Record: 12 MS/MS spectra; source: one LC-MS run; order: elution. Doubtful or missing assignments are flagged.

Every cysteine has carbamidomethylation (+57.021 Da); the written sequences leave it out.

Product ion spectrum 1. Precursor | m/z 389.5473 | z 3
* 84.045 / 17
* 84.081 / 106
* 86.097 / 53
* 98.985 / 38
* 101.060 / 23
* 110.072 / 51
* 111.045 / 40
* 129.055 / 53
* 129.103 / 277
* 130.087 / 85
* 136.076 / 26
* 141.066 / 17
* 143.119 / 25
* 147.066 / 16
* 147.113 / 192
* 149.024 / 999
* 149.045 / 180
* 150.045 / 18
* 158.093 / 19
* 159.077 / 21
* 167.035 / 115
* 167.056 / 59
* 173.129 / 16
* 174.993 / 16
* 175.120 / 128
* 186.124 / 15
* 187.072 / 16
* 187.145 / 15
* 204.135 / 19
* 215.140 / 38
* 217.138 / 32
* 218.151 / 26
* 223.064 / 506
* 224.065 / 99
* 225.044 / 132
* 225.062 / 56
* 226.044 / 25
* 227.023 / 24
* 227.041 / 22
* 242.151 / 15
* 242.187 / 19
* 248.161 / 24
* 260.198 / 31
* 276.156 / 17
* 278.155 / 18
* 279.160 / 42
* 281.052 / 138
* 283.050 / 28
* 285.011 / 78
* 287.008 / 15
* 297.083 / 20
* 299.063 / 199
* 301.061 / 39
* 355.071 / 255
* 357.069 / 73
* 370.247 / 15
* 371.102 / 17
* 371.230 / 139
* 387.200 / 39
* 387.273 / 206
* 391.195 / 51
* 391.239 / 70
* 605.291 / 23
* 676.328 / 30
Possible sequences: no reliable match

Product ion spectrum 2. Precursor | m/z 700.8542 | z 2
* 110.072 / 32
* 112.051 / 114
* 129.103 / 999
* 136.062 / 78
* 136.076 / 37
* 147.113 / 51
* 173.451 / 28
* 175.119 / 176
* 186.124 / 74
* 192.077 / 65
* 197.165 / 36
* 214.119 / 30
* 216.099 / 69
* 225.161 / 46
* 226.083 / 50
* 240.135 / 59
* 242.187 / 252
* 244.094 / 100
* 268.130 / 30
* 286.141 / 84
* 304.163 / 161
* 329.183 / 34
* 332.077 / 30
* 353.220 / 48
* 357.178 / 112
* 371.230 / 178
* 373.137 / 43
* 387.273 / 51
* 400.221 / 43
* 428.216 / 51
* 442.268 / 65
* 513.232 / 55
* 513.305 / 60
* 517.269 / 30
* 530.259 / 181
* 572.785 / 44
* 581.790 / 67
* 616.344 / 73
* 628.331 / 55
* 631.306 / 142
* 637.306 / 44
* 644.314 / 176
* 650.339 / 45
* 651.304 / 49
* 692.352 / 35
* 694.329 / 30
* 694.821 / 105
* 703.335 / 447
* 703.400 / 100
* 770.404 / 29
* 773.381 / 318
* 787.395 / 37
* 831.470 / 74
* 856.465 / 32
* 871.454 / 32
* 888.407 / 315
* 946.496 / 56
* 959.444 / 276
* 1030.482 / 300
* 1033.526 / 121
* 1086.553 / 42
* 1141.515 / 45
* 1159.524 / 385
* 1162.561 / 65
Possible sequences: unknown

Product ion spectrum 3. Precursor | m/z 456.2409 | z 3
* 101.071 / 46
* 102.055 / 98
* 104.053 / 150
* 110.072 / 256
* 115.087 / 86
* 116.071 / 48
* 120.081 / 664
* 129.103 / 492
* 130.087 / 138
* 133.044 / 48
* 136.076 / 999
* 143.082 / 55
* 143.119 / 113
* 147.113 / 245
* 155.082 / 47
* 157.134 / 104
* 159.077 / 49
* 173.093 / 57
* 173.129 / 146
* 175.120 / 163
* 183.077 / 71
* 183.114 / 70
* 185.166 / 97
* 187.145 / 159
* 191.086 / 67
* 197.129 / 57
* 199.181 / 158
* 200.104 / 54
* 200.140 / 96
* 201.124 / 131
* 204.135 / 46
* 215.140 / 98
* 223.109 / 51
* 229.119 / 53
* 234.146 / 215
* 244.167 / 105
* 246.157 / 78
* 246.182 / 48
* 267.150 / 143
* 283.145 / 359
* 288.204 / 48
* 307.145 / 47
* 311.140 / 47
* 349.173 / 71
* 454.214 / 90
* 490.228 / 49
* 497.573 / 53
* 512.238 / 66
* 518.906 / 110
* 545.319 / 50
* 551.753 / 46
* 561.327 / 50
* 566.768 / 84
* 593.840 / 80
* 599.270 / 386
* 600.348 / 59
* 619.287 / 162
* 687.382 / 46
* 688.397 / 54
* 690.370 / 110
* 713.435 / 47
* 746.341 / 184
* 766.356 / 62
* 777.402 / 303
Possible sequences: no peptide assigned

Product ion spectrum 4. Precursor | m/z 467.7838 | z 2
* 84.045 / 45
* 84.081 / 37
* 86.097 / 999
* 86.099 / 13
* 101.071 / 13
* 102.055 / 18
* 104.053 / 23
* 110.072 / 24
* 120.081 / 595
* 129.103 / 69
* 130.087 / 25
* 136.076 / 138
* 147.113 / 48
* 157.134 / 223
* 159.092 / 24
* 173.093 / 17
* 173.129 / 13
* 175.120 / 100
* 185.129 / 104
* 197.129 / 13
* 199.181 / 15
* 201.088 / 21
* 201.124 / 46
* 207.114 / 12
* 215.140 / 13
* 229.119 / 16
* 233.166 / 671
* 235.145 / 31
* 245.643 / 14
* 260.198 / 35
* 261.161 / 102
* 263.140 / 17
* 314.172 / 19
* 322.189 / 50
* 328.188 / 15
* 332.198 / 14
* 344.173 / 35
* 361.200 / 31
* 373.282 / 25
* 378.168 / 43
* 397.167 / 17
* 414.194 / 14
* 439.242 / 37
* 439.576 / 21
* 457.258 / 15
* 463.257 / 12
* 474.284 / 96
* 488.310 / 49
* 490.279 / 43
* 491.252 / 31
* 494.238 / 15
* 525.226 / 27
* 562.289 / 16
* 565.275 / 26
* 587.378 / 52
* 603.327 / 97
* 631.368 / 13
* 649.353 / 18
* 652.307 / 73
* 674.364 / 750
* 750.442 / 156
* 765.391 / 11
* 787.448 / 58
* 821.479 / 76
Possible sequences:
1. LAYLVDIK: fairly confident, 85%
Modified residues: none; Explained intensity: 37%
Fragment matches: imm. K-NH3 = 84.081, imm. L/I = 86.097, y1-H2O = 129.103, y1-NH3 = 130.087, imm. Y = 136.076, y1 = 147.113, a2 = 157.134, b2 = 185.129, y2 = 260.198, int LVD = 328.188, int YLVD = 491.252, y5 = 587.378, y6 = 750.442, y7 = 821.479

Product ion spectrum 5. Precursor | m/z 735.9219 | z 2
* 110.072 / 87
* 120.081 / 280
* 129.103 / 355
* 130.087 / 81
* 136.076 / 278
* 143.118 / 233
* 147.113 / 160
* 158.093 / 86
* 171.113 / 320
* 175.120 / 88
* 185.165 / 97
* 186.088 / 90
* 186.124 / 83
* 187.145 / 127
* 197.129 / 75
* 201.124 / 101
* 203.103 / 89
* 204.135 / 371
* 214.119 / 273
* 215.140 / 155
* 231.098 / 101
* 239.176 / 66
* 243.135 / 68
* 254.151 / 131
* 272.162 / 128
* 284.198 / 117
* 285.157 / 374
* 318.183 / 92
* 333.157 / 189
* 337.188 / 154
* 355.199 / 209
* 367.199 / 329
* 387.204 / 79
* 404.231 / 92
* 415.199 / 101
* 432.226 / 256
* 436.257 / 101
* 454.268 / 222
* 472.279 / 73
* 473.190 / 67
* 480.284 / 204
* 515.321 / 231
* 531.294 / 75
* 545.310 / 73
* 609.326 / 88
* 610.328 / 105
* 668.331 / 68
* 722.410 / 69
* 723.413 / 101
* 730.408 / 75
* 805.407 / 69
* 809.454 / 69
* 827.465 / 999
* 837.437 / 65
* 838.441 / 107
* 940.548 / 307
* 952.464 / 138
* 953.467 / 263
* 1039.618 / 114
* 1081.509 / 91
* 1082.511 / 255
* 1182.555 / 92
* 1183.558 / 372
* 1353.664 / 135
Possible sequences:
1. VNAFVLPGGTPLSAK: confident, 98%
Modified residues: none; Explained intensity: 44%
Fragment matches: imm. F = 120.081, y1-H2O = 129.103, y1-NH3 = 130.087, y1 = 147.113, a2 = 186.124, y2-NH3 = 201.124, b2 = 214.119, int LSA-H2O = 254.151, int LSA = 272.162, b3 = 285.157, int AFV = 318.183, int NAF = 333.157, a4 = 404.231, b4-NH3 = 415.199, b4 = 432.226, y5 = 515.321, b5 = 531.294, y8 = 730.408, y9-H2O = 809.454, y9 = 827.465, b9-NH3 = 838.441, y10 = 940.548, y11 = 1039.618

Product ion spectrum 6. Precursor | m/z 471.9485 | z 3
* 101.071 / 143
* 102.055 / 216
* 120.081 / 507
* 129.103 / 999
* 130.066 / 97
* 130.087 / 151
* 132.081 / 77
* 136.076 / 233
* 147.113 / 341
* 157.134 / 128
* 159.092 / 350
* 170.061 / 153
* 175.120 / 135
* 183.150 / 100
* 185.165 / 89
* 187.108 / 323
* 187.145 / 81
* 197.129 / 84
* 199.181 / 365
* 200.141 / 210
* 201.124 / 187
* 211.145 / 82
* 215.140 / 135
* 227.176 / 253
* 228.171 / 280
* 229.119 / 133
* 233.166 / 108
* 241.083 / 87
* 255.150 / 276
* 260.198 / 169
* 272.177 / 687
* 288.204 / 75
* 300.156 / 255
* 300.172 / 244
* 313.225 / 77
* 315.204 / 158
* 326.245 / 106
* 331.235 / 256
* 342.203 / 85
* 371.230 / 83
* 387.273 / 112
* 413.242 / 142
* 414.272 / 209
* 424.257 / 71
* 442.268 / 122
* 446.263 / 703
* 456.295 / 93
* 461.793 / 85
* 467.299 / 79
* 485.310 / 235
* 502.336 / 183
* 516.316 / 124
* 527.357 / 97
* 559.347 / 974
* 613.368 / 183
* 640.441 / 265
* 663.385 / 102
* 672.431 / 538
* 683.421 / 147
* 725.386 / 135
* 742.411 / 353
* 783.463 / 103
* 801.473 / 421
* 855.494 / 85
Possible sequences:
1. TREILELVELAK: fairly confident, 90%
Modified residues: none; Explained intensity: 40%
Fragment matches: imm. E = 102.055, y1-H2O = 129.103, y1-NH3 = 130.087, y1 = 147.113, y2-H2O = 200.141, y2-NH3 = 201.124, y3-H2O = 313.225, y3 = 331.235, int ELV = 342.203, int VELA = 413.242, y4-H2O = 442.268, y5 = 559.347, b5 = 613.368, y6 = 672.431, b6-NH3 = 725.386, b6 = 742.411, y7-H2O = 783.463, y7 = 801.473, b7 = 855.494

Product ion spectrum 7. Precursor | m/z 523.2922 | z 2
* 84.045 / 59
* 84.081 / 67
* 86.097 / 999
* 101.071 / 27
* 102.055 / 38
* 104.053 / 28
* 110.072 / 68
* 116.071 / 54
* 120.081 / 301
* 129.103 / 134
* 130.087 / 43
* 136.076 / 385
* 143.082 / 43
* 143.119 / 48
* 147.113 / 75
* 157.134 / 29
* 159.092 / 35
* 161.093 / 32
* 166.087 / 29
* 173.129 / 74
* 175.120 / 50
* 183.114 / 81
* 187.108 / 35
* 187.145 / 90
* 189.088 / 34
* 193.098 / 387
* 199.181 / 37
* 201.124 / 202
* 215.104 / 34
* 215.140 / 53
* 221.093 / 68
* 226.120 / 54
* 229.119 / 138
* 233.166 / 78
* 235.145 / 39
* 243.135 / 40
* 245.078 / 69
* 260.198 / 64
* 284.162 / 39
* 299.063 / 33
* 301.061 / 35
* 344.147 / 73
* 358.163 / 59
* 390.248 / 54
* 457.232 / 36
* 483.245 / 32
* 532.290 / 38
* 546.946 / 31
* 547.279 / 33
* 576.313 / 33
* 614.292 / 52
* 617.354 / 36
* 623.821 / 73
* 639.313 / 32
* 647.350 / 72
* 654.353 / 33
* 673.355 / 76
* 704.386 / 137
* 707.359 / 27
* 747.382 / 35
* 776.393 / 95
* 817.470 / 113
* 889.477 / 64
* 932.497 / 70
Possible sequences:
1. LDISDLELK: fairly confident, 95%
Modified residues: none; Explained intensity: 40%
Fragment matches: imm. E-H2O = 84.045, imm. K-NH3 = 84.081, imm. L/I = 86.097, imm. E = 102.055, y1-H2O = 129.103, y1-NH3 = 130.087, y1 = 147.113, a2 = 201.124, b2 = 229.119, y2 = 260.198, int DLE = 358.163, y5 = 617.354, y6 = 704.386, y7 = 817.470, y8 = 932.497

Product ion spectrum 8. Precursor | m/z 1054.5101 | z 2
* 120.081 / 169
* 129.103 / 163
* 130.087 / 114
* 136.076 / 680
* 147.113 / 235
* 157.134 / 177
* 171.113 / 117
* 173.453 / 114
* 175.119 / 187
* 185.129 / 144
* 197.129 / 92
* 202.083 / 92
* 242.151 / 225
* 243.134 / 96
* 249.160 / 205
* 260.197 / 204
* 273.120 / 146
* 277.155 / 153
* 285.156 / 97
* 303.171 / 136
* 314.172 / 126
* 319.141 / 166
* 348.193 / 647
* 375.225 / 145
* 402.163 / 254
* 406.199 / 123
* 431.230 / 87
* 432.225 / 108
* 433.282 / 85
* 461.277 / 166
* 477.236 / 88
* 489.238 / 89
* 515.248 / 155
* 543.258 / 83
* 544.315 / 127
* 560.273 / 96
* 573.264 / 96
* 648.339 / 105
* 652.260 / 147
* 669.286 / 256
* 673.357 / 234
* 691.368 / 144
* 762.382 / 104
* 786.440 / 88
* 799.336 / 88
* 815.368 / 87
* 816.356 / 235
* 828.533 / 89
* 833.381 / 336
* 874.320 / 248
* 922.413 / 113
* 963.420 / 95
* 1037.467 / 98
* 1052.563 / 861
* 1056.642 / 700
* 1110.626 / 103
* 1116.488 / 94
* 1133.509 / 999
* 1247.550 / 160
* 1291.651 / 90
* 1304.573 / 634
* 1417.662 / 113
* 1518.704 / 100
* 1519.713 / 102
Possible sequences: no confident match

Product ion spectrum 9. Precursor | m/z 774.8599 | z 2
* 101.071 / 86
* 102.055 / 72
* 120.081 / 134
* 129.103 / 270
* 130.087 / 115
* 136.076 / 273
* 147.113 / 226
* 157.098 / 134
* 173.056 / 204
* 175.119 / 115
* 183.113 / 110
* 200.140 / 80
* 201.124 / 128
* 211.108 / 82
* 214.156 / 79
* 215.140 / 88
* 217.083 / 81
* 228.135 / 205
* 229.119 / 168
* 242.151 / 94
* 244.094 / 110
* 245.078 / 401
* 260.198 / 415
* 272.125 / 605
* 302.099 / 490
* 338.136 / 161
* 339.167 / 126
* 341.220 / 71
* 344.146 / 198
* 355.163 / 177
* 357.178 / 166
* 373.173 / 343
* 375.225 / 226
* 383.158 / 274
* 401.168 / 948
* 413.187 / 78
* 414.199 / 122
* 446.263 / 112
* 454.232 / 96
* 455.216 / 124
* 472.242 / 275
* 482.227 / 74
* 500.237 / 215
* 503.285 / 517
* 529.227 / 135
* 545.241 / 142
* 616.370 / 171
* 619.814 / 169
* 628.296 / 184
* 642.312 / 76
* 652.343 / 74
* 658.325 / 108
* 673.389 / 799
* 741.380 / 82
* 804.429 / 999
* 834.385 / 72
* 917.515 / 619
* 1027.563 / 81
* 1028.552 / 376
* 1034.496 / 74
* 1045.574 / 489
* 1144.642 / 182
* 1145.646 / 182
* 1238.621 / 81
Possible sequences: not identified

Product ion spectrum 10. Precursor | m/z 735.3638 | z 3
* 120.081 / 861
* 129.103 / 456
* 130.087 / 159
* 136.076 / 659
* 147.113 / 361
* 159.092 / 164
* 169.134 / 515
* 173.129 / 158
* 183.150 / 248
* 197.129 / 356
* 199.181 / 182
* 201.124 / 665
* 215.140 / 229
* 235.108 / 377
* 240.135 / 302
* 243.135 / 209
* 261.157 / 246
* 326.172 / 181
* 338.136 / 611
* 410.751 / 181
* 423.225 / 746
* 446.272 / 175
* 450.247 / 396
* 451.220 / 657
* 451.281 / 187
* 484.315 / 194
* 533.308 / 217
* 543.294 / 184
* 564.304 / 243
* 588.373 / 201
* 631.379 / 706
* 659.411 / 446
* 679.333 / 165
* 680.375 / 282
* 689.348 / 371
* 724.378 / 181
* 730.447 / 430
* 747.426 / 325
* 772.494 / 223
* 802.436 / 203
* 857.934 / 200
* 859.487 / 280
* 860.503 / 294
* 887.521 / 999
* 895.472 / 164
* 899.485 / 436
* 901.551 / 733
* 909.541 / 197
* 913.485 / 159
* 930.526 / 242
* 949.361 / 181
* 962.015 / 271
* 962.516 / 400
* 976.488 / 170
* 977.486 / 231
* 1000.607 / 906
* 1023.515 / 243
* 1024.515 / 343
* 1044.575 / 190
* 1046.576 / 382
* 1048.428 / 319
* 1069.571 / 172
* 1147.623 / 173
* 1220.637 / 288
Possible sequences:
1. DFQVLEYIWTANPEHSVR: tentative, 50%
2. VMFLDYSELLNSLDSGATTK: doubtful, 10%
Fragment matches for the first candidate: imm. F = 120.081, imm. Y = 136.076, imm. W = 159.092, a2 = 235.108, y6 = 724.378, y14 2+ = 857.934
Apparently also in the isolation window: EPEIIDIATLLNK, 2+, precursor 734.92. Ions: y1 = 147.113, y2 = 261.157, y5 = 588.373, y6 = 659.411, y7 = 772.494, y8 = 887.521, y9 = 1000.607

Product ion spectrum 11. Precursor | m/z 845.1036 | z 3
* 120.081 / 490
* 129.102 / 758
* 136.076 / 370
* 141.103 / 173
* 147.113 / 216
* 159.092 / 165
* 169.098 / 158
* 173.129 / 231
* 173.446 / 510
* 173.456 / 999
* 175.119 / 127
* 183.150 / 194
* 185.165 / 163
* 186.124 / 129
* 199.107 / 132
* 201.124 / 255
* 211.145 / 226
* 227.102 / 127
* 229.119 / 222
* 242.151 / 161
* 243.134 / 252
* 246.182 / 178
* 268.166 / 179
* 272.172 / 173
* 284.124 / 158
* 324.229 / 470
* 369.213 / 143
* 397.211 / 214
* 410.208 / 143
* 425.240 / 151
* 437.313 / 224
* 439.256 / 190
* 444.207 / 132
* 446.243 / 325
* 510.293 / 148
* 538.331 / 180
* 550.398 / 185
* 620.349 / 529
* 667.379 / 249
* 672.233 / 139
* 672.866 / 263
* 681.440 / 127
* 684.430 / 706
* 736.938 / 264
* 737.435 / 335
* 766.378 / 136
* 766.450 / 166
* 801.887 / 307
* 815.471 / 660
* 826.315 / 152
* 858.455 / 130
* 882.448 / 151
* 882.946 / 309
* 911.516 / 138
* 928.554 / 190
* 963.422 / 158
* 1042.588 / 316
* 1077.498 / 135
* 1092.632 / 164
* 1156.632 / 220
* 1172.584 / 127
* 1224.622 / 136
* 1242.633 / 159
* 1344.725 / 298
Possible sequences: unassigned

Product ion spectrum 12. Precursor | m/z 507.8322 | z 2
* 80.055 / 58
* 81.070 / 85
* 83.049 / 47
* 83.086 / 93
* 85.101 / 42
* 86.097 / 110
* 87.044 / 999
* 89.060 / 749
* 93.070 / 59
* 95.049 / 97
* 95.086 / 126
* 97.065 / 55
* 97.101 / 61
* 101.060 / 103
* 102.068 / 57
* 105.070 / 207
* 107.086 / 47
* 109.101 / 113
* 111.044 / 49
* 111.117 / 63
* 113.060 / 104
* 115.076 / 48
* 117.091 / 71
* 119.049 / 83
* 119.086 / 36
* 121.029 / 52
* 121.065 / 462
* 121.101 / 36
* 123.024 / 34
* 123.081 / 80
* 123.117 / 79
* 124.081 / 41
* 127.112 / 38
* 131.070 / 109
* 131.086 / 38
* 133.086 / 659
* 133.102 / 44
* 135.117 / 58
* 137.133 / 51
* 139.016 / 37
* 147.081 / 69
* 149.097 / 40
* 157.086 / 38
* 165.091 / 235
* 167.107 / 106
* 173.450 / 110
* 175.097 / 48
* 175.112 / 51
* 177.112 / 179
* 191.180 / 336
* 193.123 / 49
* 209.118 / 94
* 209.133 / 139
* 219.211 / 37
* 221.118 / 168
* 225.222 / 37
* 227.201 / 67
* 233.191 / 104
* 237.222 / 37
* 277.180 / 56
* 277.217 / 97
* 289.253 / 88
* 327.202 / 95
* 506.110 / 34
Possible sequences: no reliable match

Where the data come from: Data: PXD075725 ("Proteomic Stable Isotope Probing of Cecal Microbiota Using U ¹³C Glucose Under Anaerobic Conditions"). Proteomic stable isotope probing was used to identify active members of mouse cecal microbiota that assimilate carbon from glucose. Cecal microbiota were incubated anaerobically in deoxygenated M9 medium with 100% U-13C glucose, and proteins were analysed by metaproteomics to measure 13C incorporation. Conditions of this sample: organism: mouse cecal microbiota; treatment: 100% U-13C glucose labelling; medium: deoxygenated M9 medium with 0.3 g/L sodium thioglycolate; setting: anaerobic incubation. Digestion enzyme: trypsin. Mass spectrometer Orbitrap Fusion Lumos, fragmentation HCD.